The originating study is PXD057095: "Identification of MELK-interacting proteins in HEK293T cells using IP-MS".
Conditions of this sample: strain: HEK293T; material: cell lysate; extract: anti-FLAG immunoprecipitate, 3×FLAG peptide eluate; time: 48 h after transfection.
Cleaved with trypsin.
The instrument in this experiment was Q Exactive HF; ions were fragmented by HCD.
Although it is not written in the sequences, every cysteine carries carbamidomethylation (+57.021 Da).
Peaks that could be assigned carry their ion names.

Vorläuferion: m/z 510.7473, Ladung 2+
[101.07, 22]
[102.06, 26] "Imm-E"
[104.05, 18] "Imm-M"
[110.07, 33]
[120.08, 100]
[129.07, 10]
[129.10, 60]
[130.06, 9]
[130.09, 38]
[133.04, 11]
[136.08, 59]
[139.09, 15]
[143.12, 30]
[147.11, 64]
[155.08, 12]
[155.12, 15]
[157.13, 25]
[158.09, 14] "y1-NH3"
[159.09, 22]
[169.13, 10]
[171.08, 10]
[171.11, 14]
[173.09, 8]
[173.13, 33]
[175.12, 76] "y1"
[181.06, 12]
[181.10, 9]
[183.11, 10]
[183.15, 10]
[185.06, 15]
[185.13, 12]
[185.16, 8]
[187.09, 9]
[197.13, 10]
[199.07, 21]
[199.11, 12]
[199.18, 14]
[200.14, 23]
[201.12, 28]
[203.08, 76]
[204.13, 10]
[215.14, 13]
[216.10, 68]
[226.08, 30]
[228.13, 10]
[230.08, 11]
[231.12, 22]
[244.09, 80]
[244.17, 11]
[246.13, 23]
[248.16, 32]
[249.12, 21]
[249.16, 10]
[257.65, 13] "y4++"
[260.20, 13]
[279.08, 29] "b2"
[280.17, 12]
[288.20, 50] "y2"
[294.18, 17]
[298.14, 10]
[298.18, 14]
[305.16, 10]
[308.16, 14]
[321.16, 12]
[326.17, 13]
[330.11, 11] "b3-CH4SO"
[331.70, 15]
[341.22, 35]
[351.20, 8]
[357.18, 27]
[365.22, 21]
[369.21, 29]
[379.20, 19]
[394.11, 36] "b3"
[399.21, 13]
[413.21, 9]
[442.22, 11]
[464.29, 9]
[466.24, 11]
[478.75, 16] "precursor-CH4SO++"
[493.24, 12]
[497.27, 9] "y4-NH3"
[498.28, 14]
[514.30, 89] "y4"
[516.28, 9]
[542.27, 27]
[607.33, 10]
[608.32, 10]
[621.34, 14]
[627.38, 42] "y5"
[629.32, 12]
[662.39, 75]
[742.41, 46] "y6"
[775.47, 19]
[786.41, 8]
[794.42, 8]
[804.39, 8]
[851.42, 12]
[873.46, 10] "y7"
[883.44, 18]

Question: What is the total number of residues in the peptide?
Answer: 8 residues long.

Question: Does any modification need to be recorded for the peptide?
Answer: Modified: yes (oxidation on M1).

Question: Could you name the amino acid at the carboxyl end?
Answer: Arginine (R).

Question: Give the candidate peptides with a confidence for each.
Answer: M(+15.99)MDIPEIR, very likely, 90%; alternatively MM(+15.99)DIPEIR, long shot, 5%

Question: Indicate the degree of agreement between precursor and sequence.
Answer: The theoretical value, m/z 510.7463, yields a relative error of +2.0 ppm.

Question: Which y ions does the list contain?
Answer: y1, y2, y4, y5, y6 and y7.

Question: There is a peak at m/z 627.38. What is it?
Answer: The identity of the m/z 627.38 peak is y5: the last 5 residues (IPEIR), charge 1+.

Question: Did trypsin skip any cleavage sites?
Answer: Zero.